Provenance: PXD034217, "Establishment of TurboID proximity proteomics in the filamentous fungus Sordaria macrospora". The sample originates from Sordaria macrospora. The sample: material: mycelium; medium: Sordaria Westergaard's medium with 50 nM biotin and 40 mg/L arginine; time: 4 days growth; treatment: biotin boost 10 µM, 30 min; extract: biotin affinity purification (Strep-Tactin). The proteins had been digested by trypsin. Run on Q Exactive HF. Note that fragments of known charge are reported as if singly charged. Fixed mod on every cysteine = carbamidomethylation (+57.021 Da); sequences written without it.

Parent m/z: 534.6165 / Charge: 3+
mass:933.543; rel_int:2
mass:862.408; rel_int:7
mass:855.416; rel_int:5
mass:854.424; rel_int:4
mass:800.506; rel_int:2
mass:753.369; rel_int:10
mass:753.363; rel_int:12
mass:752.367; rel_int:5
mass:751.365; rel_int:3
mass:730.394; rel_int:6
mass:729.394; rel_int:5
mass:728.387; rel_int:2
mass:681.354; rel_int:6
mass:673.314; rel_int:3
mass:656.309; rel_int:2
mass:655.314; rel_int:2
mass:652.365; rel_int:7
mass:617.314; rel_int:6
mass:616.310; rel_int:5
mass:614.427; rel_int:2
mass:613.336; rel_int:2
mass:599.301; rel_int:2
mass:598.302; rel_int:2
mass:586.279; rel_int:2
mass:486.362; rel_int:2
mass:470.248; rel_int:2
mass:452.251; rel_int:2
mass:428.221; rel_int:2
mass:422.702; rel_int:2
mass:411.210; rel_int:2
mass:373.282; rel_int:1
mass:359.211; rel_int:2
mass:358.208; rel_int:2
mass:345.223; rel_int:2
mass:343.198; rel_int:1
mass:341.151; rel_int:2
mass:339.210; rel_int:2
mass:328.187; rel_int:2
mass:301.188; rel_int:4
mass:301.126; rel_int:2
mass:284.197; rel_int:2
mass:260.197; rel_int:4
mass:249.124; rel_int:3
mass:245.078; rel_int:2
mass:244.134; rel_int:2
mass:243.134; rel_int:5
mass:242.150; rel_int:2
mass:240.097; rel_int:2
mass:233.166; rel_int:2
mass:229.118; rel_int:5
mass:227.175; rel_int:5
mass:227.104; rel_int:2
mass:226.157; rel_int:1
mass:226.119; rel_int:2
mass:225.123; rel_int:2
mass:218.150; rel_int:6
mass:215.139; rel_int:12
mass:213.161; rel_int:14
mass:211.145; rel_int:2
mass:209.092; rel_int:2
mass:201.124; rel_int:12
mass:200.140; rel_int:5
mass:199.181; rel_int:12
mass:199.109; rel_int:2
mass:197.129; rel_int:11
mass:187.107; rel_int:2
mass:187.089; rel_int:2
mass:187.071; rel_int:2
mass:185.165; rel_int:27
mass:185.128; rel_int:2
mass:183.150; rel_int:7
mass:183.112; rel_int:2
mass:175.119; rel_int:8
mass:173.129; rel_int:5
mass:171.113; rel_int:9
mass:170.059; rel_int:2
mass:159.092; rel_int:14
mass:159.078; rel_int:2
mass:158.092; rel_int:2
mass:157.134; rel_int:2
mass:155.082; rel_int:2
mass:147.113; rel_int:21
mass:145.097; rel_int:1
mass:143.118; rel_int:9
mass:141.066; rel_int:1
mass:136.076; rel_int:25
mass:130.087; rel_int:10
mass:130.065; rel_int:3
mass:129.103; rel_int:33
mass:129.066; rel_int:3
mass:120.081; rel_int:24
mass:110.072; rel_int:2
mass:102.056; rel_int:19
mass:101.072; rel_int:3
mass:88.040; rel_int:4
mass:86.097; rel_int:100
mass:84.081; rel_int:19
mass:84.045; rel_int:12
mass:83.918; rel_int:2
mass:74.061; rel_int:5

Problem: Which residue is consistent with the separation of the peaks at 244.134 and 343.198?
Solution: The step is 99.064; valine (V) has residue mass 99.068 and matches it.

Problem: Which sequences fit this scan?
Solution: KDVTNDEWQLIIK [highly likely]

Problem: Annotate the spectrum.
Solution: [(74.061, "y1²⁺"), (84.045, "Imm-E-H2O"), (84.081, "Imm-K-NH3"), (86.097, "Imm-L/I"), (88.040, "Imm-D"), (101.072, "Imm-Q"), (102.056, "Imm-E"), (129.103, "y1-H2O"), (130.087, "y1-NH3"), (147.113, "y1"), (159.092, "Imm-W"), (226.119, "b2-H2O"), (227.104, "b2-NH3"), (244.134, "b2"), (260.197, "y2"), (343.198, "b3"), (373.282, "y3"), (486.362, "y4"), (614.427, "y5"), (655.314, "b6-H2O"), (673.314, "b6"), (728.387, "b12²⁺"), (800.506, "y6")]

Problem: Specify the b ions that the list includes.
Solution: b2, b3, b6 and b12.

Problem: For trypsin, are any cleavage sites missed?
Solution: Yes: after K1 (1 in all).